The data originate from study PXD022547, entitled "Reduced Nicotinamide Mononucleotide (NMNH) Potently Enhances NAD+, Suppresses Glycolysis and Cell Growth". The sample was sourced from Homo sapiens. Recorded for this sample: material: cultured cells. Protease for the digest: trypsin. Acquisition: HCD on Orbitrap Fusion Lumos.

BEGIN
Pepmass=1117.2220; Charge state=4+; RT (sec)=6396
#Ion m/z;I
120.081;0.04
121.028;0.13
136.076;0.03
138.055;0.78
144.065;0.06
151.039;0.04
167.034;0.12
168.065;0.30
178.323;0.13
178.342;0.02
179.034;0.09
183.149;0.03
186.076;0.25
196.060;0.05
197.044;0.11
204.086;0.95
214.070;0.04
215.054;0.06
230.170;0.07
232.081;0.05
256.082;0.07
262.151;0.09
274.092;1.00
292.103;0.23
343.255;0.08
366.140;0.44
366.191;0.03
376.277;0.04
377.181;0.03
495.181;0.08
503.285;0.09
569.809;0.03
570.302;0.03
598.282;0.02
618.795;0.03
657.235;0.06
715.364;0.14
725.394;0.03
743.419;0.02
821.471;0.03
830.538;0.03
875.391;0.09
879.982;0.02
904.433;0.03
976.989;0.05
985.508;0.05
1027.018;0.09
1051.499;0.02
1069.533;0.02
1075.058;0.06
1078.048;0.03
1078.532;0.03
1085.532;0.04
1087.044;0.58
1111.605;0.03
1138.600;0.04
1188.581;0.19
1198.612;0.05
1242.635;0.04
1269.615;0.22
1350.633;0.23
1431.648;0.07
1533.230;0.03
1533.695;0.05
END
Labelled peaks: HexNAc fragment at 138.055 | HexNAc fragment at 144.065 | HexNAc-2H2O at 168.065 | HexNAc-H2O at 186.076 | HexNAc at 204.086 | intact tag at 230.170 | y2 at 262.151 | NeuAc-H2O at 274.092 | NeuAc at 292.103 | b1 at 343.255 | HexHexNAc at 366.140 | y3 at 377.181 | b2 at 503.285 | HexHexNAcNeuAc at 657.235 | b4 at 715.364 | b5 at 875.391 | Y0^2 at 985.508 | b7 at 1085.532 | Y1^2 at 1087.044 | Y2^2 at 1188.581 | b8 at 1198.612 | Y3^2 at 1269.615 | Y4^2 at 1350.633
Rank 1: [+229.1629]-LC[+57.0215]PDC[+57.0215]PLLAPLN[+2495.8679]DSR [90%]
Modifications: a TMT 6/10/11-plex tag on the N-terminus, carbamidomethylation on C2, carbamidomethylation on C5 and an N-glycan of composition HexNAc4Hex5NeuAc3 on N12
Molecular formula: C176[13C]4H294N29[15N]O95S2
Calculated mass: 4464.8643 Da
Precursor error: -1.2 ppm
Share of listed intensity explained: 75%
Backbone bonds with an ion: 8 of 14
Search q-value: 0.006
Observed mass: 4464.859 Da